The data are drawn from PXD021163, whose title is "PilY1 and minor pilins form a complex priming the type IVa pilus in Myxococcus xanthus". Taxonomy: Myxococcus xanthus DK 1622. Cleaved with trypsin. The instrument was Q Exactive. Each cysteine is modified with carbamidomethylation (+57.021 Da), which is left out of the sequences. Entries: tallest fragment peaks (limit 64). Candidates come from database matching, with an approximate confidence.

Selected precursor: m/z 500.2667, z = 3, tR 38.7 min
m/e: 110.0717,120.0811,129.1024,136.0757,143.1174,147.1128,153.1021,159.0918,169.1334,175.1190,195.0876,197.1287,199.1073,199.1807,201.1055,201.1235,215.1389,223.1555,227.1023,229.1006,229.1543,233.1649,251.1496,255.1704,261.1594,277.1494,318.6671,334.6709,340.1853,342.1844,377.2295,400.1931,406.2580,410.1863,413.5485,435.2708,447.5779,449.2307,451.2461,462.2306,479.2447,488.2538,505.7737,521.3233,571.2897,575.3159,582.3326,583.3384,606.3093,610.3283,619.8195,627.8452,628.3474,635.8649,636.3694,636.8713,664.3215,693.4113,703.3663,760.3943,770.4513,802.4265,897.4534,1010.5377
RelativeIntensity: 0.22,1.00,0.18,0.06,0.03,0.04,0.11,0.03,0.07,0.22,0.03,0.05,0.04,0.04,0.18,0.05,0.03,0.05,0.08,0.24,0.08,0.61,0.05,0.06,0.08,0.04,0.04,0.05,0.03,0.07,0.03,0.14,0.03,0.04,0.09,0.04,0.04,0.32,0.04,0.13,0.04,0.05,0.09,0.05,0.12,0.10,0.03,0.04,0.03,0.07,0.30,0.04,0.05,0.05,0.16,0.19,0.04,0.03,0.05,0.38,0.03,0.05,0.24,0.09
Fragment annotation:
175.1190: y1+
462.2306: y4+
575.3159: y5+
703.3663: y6+
760.3943: y7+
897.4534: y8+
449.2307: y8++
1010.5377: y9+
505.7737: y9++
571.2897: y10++
619.8195: y11++
413.5485: y11+++
451.2461: y12+++
261.1594: b2+
233.1649: a2+
195.0876: HG internal
201.1055: PM-CO internal
223.1555: LH-CO internal
229.1006: PM internal
251.1496: LH internal
342.1844: LPM internal
479.2447: PMLH internal
664.3215: PMLHGQ internal
110.0717: imm(H)
120.0811: imm(F)
Top candidate: FLPMLHGQLGTER
Confidence: firm
Calculated monoisotopic mass: 1497.7762 Da | Precursor mass error: +1.4 ppm | Bonds covered: 10 of 12 | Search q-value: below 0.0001 | From protein: PBS lyase HEAT-like repeat protein (MXAN_1397, Q1DCG9) | Protein positions: 60-72 | Taxon: Myxococcus xanthus | Precursor neutral mass: 1497.778 Da